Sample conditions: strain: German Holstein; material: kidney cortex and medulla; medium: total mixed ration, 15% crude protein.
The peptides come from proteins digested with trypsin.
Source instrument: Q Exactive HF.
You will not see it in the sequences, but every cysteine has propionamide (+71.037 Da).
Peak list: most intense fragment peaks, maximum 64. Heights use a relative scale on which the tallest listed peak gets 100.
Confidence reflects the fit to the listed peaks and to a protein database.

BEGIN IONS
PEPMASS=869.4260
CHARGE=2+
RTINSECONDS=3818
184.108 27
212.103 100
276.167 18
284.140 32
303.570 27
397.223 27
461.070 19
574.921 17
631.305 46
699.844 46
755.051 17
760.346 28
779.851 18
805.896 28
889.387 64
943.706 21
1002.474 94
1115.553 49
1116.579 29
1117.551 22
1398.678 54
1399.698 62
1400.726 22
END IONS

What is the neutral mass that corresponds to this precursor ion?
M = (m/z − 1.00728) × 2 = 1736.837 Da.

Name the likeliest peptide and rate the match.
{"GAPNPWLLEEPEETR": "99%"}

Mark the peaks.
184.108	internal-PN-CO
212.103	internal-PN
276.167	y2
284.140	internal-PW
397.223	internal-PWL
631.305	y5
699.844	y11(2+)
760.346	y6
889.387	y7
1002.474	y8
1115.553	y9
1398.678	y11

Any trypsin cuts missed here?
The peptide contains none.

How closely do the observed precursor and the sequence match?
+0.3 ppm, based on a calculated m/z of 869.4258.

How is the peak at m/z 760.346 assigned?
m/z 760.346 is identified as y6, representing the last 6 residues (EPEETR), charge 1+.

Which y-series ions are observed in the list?
y2, y5, y6, y7, y8, y9 and y11.